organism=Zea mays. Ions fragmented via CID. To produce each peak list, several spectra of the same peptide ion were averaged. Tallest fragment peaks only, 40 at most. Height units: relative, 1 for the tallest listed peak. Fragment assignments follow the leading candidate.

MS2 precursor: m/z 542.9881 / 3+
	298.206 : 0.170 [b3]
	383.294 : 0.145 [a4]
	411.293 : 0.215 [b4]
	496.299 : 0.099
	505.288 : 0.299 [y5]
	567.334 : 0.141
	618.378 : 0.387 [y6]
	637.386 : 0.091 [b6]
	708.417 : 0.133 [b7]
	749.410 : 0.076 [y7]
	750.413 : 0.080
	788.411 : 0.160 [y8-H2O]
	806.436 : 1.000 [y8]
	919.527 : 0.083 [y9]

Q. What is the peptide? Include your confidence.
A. ILALPEAIGMLSSLAK, probability 0.99

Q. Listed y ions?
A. y5, y6, y7, y8 and y9.